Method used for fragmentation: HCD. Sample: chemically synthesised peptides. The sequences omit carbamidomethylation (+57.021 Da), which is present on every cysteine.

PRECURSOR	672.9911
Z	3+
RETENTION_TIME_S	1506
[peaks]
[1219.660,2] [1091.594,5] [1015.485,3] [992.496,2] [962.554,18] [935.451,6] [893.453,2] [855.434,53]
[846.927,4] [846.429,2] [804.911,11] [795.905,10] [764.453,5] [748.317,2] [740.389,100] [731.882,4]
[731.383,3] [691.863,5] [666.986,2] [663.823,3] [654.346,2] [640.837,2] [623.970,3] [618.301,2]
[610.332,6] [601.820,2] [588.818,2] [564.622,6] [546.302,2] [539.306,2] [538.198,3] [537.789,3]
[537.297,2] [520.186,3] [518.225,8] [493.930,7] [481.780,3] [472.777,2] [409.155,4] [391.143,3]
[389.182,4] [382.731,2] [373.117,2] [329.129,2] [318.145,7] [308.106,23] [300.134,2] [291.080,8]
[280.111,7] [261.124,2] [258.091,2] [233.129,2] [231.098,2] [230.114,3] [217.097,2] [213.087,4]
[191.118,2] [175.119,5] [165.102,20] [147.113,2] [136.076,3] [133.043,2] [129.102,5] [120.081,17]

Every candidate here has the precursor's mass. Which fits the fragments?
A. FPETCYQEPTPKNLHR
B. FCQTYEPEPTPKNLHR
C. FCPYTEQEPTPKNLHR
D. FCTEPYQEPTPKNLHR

D fits best. For the b and y ions, the match counts are 12 for A, 11 for B, 13 for C and 18 for D.

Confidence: firm, 99%
Peak labels: 175.12 -> y(1) | 539.31 -> y(4) | 764.45 -> y(6) | 382.73 -> y(6)++ | 962.55 -> y(8) | 481.78 -> y(8)++ | 1091.59 -> y(9) | 546.30 -> y(9)++ | 1219.66 -> y(10) | 610.33 -> y(10)++ | 691.86 -> y(11)++ | 740.39 -> y(12)++ | 804.91 -> y(13)++ | 855.43 -> y(14)++ | 935.45 -> y(15)++ | 623.97 -> y(15)+++ | 308.11 -> b(2) | 409.16 -> b(3) | 538.20 -> b(4) | 472.78 -> y(8)-H2O++ | 537.30 -> y(9)-H2O++ | 537.79 -> y(9)-NH3++ | 601.82 -> y(10)-NH3++ | 731.38 -> y(12)-H2O++ | 731.88 -> y(12)-NH3++ | 795.91 -> y(13)-H2O++ | 846.43 -> y(14)-H2O++ | 846.93 -> y(14)-NH3++ | 391.14 -> b(3)-H2O | 520.19 -> b(4)-H2O | 280.11 -> a(2) | 666.99 -> p-H2O+++ | 213.09 -> int(TE-H2O) | 231.10 -> int(TE) | 233.13 -> int(PY-CO) | 261.12 -> int(PY) | 389.18 -> int(PYQ) | 518.23 -> int(EPYQ) | 120.08 -> imm. F | 133.04 -> imm. C(cam) | 136.08 -> imm. Y